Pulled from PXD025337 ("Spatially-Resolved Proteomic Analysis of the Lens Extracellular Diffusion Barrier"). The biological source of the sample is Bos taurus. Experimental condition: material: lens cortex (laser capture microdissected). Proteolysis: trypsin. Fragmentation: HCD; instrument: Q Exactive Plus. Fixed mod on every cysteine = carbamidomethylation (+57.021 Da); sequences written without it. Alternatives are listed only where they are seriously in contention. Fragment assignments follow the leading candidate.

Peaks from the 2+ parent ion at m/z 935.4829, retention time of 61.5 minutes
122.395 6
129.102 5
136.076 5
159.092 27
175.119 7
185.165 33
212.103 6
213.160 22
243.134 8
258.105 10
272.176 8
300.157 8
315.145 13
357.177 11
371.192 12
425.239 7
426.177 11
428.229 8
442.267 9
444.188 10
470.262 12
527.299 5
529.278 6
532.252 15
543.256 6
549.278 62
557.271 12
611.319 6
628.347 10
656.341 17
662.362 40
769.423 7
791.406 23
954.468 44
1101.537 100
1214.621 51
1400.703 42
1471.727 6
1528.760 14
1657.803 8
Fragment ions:
mz,ion
1101.537,y8+
549.278,y4+
1214.621,y9+
954.468,y7+
1400.703,y10+
662.362,y5+
185.165,a2+
159.092,immonium W
791.406,y6+
213.160,b2+
656.341,b6+
532.252,y4-NH3+
1528.760,y12+
315.145,int. GAW
371.192,int. LEGA
470.262,b5+
444.188,int. EGAW
628.347,a6+
442.267,a5+
1657.803,y13+
300.157,int. LEG
243.134,int. LE
428.229,int. GAWI
175.119,y1+
769.423,b7+
1471.727,y11+
212.103,int. PN
136.076,immonium Y
Peptide: VLEGAWIFYELPNYR
Probability correct: 99%
Formula: C91H128N20O23 | Calculated monoisotopic mass: 1868.9461 Da | Precursor mass error: +2.7 ppm | Backbone bonds with an ion: 11 of 14 | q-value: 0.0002 | Organism: Bos taurus | Stretches of unproven order: V1-L2, P12-Y14